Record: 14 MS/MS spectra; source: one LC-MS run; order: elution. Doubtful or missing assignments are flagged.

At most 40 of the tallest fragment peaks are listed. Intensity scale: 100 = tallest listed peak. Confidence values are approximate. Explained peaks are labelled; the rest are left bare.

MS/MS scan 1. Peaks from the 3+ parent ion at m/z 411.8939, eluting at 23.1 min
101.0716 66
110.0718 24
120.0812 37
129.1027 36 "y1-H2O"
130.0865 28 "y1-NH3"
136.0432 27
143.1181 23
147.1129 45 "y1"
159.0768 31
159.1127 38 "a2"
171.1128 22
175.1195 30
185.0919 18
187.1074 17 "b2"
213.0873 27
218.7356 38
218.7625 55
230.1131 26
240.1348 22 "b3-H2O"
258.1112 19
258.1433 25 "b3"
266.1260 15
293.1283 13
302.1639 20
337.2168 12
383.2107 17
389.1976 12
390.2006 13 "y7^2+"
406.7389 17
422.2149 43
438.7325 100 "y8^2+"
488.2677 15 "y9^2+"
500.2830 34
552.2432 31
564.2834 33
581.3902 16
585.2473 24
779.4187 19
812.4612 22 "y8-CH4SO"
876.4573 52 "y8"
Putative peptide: VSAVPTNM(ox)AAKK selected as M+1
Conf.: 85%
Formula: C52H93N15O17S
Share of listed intensity explained: 36%
Precursor neutral mass: 1232.660 Da (M+1 peak)

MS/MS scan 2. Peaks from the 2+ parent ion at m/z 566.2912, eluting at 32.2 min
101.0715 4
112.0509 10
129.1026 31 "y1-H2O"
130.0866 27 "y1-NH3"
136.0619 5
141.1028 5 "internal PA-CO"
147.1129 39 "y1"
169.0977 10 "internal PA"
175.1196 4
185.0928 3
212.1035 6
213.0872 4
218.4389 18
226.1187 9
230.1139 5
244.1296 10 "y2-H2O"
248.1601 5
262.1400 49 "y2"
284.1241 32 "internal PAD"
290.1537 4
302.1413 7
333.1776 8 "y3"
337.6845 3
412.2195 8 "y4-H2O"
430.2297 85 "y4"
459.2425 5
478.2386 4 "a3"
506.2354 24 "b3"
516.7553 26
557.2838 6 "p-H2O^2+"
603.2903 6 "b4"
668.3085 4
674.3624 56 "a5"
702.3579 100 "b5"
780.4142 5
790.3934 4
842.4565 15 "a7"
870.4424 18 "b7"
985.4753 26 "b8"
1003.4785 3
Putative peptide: (cam)-RYEPVPADK
Conf.: 40%
Not ruled out: RYE(cam)PVPADK (30%)
Same sequence; the site is what is uncertain.
Precursor neutral mass: 1130.568 Da

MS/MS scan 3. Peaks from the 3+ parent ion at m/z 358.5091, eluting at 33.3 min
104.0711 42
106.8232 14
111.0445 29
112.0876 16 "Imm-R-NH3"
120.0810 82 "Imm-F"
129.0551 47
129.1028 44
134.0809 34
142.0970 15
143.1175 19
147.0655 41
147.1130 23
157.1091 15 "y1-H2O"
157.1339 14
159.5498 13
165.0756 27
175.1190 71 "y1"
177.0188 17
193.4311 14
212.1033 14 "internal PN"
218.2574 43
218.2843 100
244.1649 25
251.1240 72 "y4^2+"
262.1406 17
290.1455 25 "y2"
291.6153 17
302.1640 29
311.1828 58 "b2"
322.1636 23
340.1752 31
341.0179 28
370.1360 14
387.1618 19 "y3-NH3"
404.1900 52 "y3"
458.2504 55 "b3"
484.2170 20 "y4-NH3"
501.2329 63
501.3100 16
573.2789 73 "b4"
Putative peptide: (cam)-RPFDPNDR
Conf.: 65%
Precursor neutral mass: 1072.505 Da

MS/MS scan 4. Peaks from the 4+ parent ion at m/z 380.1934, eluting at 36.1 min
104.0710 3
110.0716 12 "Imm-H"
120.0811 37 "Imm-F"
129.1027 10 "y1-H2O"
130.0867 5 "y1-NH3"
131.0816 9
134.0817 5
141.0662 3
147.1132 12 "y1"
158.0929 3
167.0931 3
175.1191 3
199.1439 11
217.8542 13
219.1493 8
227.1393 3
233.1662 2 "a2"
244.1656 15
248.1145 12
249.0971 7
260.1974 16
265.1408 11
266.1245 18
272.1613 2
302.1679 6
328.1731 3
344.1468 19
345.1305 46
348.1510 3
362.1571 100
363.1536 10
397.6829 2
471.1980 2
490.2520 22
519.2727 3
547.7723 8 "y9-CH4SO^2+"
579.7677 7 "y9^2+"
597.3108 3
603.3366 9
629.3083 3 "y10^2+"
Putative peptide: IFVNDDRH(cam)VM(ox)AK
Conf.: 30%
Precursor neutral mass: 1516.744 Da

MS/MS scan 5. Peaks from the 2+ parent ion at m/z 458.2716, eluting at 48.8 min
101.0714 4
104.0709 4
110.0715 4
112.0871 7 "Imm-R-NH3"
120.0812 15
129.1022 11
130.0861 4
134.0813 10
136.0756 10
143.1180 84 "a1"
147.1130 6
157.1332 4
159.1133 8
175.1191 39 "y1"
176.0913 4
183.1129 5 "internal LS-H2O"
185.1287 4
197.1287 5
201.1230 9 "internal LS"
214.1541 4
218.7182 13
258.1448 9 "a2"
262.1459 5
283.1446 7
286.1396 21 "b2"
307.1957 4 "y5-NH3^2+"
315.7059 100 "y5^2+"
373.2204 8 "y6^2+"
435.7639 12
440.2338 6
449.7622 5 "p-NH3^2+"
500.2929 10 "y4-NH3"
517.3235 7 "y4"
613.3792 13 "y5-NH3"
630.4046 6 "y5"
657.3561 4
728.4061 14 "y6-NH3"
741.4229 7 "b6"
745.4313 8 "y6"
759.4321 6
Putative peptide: (cam)-LDLSVRR
Conf.: 85%
Formula: C38H70N14O12
Mass error: -1.2 ppm
Share of listed intensity explained: 71%
Precursor neutral mass: 914.529 Da

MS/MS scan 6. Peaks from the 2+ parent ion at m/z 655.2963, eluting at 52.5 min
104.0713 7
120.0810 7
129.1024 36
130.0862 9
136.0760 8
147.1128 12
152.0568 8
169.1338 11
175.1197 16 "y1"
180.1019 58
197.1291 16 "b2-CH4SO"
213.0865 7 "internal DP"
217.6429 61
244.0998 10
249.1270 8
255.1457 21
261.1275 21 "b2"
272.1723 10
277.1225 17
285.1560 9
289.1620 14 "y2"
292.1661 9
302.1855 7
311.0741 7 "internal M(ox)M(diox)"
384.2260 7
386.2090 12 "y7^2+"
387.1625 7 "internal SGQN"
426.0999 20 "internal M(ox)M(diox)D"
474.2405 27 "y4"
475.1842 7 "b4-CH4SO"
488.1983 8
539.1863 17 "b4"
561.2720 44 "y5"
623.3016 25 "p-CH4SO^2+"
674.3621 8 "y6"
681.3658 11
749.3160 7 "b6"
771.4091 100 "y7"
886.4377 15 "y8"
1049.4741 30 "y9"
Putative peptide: LM(ox)M(diox)DPLSGQNR
Conf.: 90%
Formula: C51H88N16O20S2
Mass error: -1.7 ppm
Share of listed intensity explained: 54%
Precursor neutral mass: 1308.578 Da

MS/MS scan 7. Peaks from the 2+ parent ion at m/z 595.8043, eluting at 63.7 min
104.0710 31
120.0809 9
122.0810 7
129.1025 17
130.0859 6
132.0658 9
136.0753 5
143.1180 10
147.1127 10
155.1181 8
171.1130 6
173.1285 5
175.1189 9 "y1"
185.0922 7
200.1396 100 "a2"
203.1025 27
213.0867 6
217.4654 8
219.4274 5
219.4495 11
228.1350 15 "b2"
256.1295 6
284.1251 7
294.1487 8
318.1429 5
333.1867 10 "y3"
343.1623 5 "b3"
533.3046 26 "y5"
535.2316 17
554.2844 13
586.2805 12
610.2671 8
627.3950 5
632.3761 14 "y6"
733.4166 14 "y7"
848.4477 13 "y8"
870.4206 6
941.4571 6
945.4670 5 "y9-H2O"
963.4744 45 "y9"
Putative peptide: (cam)-GLDDTVSIASR
Conf.: 55%
Precursor neutral mass: 1189.594 Da

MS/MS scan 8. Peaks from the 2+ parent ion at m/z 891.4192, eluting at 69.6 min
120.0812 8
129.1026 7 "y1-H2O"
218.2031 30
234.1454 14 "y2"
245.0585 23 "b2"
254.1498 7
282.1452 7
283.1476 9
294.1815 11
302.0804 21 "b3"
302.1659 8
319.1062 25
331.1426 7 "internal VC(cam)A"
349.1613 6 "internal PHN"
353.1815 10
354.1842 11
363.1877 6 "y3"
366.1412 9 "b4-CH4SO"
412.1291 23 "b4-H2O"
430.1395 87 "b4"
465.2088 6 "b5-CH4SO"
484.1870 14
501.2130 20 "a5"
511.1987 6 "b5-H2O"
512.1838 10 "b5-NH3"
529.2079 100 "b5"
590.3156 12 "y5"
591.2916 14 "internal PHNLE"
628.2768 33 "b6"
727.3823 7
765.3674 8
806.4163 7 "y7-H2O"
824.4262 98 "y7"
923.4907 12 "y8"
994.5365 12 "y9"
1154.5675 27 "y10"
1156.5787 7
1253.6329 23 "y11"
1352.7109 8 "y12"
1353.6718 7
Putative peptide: M(ox)N(-nh3)GQVVC(cam)AVPHNLESK
Conf.: 70%
Not ruled out: M(ox)NGQ(-nh3)VVC(cam)AVPHNLESK (5%)
Same sequence; the site is what is uncertain.
Precursor neutral mass: 1780.824 Da

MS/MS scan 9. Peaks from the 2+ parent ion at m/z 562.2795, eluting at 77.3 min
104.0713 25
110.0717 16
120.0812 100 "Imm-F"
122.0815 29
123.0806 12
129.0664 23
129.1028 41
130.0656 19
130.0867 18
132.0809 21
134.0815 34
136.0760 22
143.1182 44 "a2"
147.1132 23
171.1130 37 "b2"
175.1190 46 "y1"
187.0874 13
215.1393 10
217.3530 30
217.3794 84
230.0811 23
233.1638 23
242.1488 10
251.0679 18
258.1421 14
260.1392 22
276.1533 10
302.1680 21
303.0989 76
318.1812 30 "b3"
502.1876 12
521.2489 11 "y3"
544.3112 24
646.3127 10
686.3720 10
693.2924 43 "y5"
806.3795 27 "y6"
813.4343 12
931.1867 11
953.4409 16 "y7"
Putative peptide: GIFLGDQW(diox)R
Conf.: 90%
Formula: C51H74N14O15
Mass error: -1.2 ppm
Share of listed intensity explained: 33%
Precursor neutral mass: 1122.544 Da

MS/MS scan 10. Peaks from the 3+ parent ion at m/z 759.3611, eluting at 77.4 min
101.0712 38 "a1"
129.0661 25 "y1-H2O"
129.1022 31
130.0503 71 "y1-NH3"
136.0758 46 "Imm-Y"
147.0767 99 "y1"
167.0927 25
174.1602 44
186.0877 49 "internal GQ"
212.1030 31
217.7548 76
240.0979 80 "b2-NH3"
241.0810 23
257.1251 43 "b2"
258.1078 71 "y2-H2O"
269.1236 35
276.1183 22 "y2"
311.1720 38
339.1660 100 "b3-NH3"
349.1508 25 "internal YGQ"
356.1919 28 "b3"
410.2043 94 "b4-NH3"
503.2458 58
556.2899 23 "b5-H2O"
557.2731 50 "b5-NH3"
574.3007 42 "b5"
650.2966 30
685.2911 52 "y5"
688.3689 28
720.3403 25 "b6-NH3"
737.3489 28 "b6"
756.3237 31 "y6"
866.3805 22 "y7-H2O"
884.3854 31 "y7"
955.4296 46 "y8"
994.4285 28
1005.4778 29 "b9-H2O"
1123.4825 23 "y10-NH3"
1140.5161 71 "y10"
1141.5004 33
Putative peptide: QQVAFYGQTLGQAQAH(cam)SQEQ
Conf.: 70%
Precursor neutral mass: 2275.061 Da

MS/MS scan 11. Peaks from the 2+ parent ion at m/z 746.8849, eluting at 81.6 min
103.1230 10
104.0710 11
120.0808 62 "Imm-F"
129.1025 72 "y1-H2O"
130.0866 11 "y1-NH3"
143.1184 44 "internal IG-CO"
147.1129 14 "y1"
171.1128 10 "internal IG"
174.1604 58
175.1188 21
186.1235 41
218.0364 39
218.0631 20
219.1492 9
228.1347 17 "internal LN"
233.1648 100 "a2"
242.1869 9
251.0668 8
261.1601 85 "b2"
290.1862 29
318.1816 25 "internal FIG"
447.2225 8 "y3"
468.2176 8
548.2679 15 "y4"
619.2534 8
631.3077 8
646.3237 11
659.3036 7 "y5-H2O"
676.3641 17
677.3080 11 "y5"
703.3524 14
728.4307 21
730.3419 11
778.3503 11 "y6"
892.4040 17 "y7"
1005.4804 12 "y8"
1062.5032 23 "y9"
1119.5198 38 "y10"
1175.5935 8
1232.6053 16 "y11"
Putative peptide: LFIGGLNTETNE(cam)K
Conf.: 75%
Precursor neutral mass: 1491.755 Da

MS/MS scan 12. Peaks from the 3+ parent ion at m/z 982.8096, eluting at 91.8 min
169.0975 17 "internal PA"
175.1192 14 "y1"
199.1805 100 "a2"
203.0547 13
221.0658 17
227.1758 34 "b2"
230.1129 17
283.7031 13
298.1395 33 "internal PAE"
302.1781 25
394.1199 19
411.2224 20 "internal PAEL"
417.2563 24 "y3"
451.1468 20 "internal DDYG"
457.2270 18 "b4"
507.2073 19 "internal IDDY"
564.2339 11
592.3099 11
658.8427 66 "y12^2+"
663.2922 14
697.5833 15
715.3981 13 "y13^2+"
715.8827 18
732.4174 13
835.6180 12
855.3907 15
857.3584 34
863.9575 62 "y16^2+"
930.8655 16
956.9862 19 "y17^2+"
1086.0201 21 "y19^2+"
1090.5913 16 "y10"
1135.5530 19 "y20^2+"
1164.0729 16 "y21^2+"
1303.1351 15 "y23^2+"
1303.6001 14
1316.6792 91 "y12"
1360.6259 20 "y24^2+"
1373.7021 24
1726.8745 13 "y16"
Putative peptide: LIDDYGVEEE(cam)PAELPEGTSLTVDNKR
Conf.: 70%
Not ruled out: LIDDYGVEE(cam)EPAELPEGTSLTVDNKR (10%); LIDDYGVE(cam)EEPAELPEGTSLTVDNKR (10%)
Same sequence; the site is what is uncertain.
Precursor neutral mass: 2945.407 Da

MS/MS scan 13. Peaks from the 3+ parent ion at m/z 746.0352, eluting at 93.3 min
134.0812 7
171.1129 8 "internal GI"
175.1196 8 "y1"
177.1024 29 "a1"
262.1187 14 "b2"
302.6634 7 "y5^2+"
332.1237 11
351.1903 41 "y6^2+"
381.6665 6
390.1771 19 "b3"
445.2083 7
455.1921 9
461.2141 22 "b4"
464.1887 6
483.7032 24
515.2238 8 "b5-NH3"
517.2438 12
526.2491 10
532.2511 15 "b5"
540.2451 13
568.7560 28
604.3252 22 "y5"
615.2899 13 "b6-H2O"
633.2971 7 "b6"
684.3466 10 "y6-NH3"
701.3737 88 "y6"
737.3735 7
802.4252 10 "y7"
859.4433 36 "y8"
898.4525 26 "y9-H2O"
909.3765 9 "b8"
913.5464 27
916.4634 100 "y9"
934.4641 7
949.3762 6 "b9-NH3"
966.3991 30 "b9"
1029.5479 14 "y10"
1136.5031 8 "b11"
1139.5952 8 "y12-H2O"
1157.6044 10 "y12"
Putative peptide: (cam)-FGQAATM(ox)EGIGAIGGTPPAFNR
Conf.: 65%
Precursor neutral mass: 2235.084 Da

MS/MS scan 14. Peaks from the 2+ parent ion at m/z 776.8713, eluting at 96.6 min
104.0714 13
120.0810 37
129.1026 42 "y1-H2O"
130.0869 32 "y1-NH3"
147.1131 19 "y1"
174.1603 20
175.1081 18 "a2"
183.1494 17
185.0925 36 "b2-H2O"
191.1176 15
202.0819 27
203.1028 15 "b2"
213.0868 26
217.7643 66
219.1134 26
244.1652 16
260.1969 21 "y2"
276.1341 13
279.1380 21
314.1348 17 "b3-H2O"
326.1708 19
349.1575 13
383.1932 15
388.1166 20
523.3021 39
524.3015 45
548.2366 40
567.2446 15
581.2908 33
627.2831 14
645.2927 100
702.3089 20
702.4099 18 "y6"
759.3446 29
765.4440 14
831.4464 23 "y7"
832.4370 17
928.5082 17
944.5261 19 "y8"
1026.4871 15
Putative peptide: TTEEM(ox)LEAELELK selected as M+1
Conf.: 90%
Formula: C65H110N14O27S
Share of listed intensity explained: 26%
Precursor neutral mass: 1551.728 Da (M+1 peak)

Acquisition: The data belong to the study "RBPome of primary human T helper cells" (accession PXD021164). The sample under study is from Homo sapiens. Protein cleavage by trypsin. Fragmentation was carried out by HCD, with Q Exactive HF as the instrument.